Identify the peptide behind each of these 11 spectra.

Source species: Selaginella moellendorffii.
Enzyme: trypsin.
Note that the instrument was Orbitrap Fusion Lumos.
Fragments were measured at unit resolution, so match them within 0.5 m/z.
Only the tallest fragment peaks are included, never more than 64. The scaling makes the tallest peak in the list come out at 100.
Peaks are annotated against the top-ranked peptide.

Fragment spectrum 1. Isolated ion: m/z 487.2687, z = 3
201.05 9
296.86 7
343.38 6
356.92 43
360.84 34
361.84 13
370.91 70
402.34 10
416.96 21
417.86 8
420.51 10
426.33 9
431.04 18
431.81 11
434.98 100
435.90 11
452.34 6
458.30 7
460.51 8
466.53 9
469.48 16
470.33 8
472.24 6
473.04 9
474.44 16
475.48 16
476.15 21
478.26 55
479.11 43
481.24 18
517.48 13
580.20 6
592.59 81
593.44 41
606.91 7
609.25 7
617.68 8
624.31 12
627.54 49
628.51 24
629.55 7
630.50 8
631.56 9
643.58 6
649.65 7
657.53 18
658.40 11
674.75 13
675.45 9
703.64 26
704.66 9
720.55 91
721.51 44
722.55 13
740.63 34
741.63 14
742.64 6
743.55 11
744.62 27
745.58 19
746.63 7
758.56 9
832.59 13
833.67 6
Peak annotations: y4 478.26 | y5 592.59 | y5(2+) 296.86 | y6 720.55 | y6(2+) 360.84 | b5 627.54 | b6 740.63 | b6(2+) 370.91 | b7(2+) 434.98 | b11(2+) 657.53 | y5+i 593.44 | b5+i 628.51 | y6+i 721.51 | b6+i 741.63
Candidates, best first:
#1 LREDLLQNPSFK - 0.90

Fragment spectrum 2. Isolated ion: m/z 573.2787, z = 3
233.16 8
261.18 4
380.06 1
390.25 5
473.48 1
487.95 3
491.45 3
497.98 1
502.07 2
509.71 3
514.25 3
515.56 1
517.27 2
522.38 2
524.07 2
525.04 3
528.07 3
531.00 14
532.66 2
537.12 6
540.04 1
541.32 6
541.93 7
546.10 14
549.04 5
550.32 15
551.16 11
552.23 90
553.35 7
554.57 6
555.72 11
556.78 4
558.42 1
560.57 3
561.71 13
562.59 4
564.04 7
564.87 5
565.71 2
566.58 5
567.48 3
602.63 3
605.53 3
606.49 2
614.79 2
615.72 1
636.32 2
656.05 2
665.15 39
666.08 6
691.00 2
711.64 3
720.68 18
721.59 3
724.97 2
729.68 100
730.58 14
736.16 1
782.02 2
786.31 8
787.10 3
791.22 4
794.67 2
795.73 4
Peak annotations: y9(2+) 550.32 | y11(2+) 665.15 | y12(2+) 729.68 | b2 261.18 | b3 390.25 | a2 233.16 | y12-18(2+) or y12-17(2+) 720.68
Candidates, best first:
#1 M(ox)IETQPTDRDDRPK - 0.98

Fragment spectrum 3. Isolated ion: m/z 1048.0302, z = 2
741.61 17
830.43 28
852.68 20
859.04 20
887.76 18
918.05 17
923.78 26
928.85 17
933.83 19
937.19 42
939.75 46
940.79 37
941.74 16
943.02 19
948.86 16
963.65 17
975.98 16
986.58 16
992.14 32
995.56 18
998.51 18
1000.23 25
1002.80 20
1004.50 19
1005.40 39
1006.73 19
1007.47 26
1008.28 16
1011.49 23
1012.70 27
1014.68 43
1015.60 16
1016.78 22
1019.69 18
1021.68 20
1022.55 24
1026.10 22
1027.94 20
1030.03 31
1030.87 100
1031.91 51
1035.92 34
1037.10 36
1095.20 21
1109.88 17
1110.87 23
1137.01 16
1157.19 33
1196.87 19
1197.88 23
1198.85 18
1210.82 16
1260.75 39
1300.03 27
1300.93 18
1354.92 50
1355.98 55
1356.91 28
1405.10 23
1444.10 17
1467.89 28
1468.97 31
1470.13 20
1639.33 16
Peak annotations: y7 852.68 | y8 939.75 | y10 1109.88 | y11 1196.87 | y13 1354.92 | y14 1467.89 | b7 741.61 | b10 986.58 | y14+i 1468.97
Candidates, best first:
#1 WGDVGLLGTSGLSGSYIEQR - 0.90

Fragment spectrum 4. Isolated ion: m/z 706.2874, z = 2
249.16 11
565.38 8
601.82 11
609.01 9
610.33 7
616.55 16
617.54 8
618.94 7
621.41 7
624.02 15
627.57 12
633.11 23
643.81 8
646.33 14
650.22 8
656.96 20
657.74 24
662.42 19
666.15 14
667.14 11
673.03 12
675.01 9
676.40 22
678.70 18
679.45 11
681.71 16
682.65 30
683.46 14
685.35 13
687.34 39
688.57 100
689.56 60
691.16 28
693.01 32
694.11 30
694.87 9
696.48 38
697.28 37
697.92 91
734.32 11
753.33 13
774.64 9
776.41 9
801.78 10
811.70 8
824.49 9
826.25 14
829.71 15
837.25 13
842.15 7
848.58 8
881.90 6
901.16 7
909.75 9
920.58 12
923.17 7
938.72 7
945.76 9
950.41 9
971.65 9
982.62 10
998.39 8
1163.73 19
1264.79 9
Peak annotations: y2 249.16 | y7 734.32 | y9 982.62 | a7 650.22
Candidates, best first:
#1 AAGTETM(ox)NQDGATE - 0.90

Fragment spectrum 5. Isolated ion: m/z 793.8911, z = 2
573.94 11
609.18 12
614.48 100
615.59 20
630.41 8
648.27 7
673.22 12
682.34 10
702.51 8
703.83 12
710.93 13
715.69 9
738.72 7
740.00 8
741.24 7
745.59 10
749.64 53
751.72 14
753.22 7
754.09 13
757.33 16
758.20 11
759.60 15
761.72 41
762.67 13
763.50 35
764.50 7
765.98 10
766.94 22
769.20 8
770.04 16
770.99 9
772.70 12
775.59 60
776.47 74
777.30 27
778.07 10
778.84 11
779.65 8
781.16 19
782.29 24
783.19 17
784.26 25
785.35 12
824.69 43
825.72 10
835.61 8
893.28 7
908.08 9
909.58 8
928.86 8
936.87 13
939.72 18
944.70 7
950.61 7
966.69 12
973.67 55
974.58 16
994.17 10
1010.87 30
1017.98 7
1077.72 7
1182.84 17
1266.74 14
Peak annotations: y6 614.48 | y8 824.69 | y9 939.72 | y10 1010.87 | y12 1182.84 | b8 763.50 | b10 973.67 | b13 1266.74 | b7-18 630.41 | y6+i 615.59 | b8+i 764.50 | y8+i 825.72 | b10+i 974.58
Candidates, best first:
#1 M(ox)EGATAADPIPPVSSK - 0.90

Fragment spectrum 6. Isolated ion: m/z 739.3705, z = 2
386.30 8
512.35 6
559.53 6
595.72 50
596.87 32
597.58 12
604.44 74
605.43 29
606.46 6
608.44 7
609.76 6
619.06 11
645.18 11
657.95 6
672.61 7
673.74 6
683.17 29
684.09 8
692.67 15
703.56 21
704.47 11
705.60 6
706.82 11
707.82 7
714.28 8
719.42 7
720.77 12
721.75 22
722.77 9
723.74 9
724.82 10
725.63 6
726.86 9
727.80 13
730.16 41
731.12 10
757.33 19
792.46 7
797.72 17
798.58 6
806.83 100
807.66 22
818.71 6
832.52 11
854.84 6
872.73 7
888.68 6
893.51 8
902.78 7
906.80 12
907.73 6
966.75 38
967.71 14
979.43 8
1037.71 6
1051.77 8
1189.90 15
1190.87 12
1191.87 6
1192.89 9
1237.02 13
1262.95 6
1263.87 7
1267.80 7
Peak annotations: y6 706.82 | y8 966.75 | y9 1037.71 | y11 1267.80 | y12(2+) 683.17 | b5 512.35 | precursor-18(2+) 730.16 | y8+i 967.71
Candidates, best first:
#1 LPDDAPYAEFALR - 0.90

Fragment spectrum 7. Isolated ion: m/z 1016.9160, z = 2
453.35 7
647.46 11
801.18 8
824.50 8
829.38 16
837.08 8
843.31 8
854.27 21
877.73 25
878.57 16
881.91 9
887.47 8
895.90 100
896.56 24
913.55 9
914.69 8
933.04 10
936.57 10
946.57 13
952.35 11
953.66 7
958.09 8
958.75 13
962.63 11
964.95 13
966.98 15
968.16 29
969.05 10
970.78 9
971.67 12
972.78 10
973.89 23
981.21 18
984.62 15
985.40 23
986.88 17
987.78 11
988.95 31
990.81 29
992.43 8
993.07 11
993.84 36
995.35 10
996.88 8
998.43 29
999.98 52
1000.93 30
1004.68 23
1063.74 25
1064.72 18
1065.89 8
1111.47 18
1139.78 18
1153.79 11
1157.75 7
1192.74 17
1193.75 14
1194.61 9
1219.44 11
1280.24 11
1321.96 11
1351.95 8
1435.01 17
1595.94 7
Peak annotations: y5 647.46 | y7 877.73 | y9 1063.74 | y10 1192.74 | y12 1435.01 | b8 970.78 | b4-17 453.35 | b7-17 824.50 | b8-17 953.66 | b10-17 1139.78 | y7+i 878.57 | y9+i 1064.72 | y10+i 1193.75
Candidates, best first:
#1 QDPEENQEGETENQEEK - 0.90

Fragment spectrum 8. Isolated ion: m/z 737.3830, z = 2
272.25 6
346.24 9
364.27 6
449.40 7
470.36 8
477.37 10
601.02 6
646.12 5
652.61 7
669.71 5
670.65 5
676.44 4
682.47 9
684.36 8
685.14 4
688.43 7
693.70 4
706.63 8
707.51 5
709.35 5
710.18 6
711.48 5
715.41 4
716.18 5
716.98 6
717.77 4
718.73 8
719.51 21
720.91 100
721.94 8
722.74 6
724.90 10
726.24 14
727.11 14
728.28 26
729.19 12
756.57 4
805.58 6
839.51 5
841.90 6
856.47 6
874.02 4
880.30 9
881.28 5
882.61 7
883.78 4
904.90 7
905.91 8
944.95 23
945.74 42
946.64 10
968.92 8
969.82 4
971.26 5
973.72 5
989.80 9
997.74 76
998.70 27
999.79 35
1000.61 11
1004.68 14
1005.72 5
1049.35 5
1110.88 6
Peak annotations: y4 470.36 | y9 997.74 | b3 364.27 | b4 477.37 | b9 1004.68 | y8-18 882.61 | b3-18 346.24 | a4 449.40 | precursor-18(2+) 728.28 | y8-18+i 883.78 | y9+i 998.70 | b9+i 1005.72
Candidates, best first:
#1 YTVIPDSDLPPTR - 0.90

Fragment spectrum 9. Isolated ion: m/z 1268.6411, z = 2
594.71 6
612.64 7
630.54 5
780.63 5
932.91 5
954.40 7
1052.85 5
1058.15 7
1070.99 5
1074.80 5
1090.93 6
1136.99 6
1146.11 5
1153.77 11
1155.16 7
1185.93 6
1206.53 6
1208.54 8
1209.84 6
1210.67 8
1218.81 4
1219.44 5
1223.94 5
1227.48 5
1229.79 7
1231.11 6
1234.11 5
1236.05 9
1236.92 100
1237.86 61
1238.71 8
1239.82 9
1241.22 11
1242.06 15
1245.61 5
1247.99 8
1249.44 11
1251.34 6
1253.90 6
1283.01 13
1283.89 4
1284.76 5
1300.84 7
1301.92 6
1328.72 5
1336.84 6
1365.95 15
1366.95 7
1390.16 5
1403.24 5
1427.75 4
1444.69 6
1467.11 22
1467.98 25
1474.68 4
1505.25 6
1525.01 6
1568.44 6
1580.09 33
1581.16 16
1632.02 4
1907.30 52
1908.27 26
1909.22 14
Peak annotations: y7 780.63 | y11 1236.92 | y12 1365.95 | y13 1467.11 | y14 1580.09 | y17 1907.30 | y17(2+) 954.40 | b6 630.54 | b10 1070.99 | b12 1300.84 | y11-18 1218.81 | b6-18 612.64 | b10-18 1052.85 | b11-18 1153.77 | b12-18 1283.01 | y11+i 1237.86 | b12+i 1301.92 | y12+i 1366.95 | y14+i 1581.16 | y17+i 1908.27
Candidates, best first:
#1 LLTSSQPTELTEPETEYSVNAVK - 0.90

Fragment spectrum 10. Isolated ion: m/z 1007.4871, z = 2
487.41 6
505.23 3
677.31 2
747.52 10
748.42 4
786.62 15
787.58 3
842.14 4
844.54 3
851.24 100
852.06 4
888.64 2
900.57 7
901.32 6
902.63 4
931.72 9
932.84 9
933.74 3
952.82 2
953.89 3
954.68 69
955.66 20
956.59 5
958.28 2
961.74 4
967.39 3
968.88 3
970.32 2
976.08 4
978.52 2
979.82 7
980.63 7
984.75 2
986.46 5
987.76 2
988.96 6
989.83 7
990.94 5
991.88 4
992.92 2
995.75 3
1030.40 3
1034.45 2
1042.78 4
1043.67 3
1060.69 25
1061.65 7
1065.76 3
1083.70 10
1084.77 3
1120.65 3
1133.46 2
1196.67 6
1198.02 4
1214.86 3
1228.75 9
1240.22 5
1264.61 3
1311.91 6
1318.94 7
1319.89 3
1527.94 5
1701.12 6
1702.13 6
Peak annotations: y5 487.41 | y8 786.62 | y10 954.68 | y11 1083.70 | y13 1311.91 | y16 1701.12 | y16(2+) 851.24 | y17(2+) 900.57 | b8 931.72 | b9 1060.69 | b11 1228.75 | b14 1527.94 | y11-18 1065.76 | b9-18 1042.78 | y8+i 787.58 | y10+i 955.66 | b9-18+i 1043.67 | b9+i 1061.65 | y11+i 1084.77 | y16+i 1702.13
Candidates, best first:
#1 DVVPYEDLEPAPSDPAATK - 0.90

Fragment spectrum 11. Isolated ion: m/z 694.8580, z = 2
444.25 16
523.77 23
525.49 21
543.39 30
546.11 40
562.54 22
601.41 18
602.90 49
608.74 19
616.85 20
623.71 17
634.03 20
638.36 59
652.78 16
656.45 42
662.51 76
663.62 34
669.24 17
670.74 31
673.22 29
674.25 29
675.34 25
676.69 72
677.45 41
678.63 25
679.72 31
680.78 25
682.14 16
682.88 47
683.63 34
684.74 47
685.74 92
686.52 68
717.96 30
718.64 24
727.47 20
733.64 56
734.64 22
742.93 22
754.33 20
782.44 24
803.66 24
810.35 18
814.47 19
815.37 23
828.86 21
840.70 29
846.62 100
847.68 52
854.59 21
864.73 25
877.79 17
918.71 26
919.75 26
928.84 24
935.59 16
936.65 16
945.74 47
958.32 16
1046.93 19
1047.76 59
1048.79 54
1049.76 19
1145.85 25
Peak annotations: y6 662.51 | y7 733.64 | y8 846.62 | y9 945.74 | b5 444.25 | b6 543.39 | b7 656.45 | b8 727.47 | precursor-18(2+) 685.74 | y6+i 663.62 | y7+i 734.64 | y8+i 847.68
Candidates, best first:
#1 EGDAAVLATM(ox)LGPK - 0.99